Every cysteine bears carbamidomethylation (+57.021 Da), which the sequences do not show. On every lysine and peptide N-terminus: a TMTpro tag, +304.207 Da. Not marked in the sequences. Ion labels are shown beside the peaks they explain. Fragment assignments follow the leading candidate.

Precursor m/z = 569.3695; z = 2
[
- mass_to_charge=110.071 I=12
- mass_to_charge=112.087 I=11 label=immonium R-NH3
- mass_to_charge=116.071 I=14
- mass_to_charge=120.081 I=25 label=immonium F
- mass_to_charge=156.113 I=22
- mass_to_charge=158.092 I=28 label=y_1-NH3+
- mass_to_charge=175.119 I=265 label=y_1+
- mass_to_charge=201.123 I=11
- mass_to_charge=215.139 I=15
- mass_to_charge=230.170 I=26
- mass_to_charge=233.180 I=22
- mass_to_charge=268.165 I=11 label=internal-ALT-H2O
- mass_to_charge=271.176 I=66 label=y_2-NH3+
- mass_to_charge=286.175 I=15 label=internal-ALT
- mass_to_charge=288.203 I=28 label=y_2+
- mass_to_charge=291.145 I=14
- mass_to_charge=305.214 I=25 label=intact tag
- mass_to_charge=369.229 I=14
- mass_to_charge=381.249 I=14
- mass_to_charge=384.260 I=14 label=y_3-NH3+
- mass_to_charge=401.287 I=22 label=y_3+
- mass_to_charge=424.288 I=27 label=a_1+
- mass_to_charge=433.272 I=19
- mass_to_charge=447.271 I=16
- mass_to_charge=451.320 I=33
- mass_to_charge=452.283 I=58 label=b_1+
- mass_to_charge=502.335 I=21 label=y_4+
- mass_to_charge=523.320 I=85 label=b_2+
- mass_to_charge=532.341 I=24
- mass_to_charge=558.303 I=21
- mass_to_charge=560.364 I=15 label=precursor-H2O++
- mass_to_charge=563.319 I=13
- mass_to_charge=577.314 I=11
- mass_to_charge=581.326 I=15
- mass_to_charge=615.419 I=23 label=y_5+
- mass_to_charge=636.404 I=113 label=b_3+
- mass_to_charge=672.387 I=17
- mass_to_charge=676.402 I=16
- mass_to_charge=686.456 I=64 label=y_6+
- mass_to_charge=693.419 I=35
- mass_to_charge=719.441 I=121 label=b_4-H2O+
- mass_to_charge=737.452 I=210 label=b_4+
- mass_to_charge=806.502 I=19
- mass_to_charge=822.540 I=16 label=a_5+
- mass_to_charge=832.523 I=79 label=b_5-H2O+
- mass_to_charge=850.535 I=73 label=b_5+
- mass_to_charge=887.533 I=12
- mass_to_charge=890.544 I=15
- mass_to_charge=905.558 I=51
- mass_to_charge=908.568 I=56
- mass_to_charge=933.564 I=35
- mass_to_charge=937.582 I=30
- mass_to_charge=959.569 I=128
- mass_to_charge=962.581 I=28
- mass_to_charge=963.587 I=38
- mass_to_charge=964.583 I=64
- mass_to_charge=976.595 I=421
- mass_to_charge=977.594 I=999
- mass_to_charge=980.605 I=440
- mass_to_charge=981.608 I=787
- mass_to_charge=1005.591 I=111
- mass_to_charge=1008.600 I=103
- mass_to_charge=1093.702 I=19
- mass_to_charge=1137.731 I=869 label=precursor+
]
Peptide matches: {"FALTIIR": "85%", "FALTLLR": "15%"}
The sequence fits with Ile and with Leu.
PTMs: only the fixed ones
Formula: C48[13C]7H93N11[15N]2O12
Explained intensity: 38%
Bond coverage: 6 of 6
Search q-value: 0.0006
Neutral mass: 1136.724 Da

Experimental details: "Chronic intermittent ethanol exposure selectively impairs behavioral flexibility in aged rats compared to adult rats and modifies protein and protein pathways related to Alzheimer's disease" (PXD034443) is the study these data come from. organism=Rattus norvegicus. Sample conditions: material: hippocampus; time: aged (70 weeks old at start); tmt mix: ethanol gavage and water gavage rats; fraction: 24. Digested with trypsin. The data come from Q Exactive HF.